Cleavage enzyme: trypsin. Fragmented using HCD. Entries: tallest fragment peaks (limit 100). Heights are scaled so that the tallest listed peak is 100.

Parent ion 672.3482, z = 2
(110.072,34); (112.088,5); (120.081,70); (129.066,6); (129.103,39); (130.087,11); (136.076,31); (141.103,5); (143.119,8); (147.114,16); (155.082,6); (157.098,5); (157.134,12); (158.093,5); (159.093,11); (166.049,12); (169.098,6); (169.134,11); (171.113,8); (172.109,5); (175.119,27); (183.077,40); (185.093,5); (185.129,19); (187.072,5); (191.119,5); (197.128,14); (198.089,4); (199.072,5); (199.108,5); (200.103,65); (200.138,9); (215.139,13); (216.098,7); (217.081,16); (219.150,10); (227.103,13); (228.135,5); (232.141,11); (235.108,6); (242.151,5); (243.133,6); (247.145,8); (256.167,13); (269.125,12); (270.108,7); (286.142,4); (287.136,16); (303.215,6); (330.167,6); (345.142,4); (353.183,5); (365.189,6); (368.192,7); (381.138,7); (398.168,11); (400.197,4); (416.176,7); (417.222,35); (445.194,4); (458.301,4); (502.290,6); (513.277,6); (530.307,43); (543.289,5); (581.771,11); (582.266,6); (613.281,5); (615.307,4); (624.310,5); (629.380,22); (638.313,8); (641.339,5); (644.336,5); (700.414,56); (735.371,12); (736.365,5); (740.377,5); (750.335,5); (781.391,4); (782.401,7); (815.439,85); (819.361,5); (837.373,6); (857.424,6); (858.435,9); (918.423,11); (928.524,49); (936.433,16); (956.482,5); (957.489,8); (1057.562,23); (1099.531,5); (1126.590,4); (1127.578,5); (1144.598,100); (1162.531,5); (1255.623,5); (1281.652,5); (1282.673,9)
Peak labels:
- 175.12: y1
- 232.14: y2
- 417.22: y4
- 530.31: y5
- 629.38: y6
- 700.41: y7
- 815.44: y8
- 928.52: y9
- 1057.56: y10
- 1144.60: y11
- 200.10: b2
- 287.14: b3
- 416.18: b4
- 158.09: y1-NH3
- 400.20: y4-NH3
- 513.28: y5-NH3
- 1126.59: y11-H2O
- 1127.58: y11-NH3
- 1255.62: y12-NH3
- 183.08: b2-NH3
- 269.13: b3-H2O
- 270.11: b3-NH3
- 398.17: b4-H2O
- 172.11: a2
- 143.12: int AV-CO
- 171.11: int AV
- 187.07: int DA
- 198.09: int QS-H2O
- 199.07: int SE-H2O
- 215.14: int EI-CO
- 216.10: int QS
- 217.08: int SE
- 243.13: int EI
- 286.14: int DAV
- 330.17: int SEI
- 345.14: int QSE
- 445.19: int SEID
- 112.09: imm(R-NH3)
Possible sequences: {"AQSEIDAVLGQGR": 0.99}
Mass error: -1.7 ppm; Explained intensity: 55%; Bond coverage: 10 of 12; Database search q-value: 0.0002; Residues the ladder does not order: A1-Q2, G10-Q11
Looks chimeric with: AFHEQHSVPEITNSVFEPSSVM[Oxidation]AK (4+, m/z 672.57): y1 147.11, y3 365.19, y7 735.37, b6 750.34, b8 936.43, b10 1162.53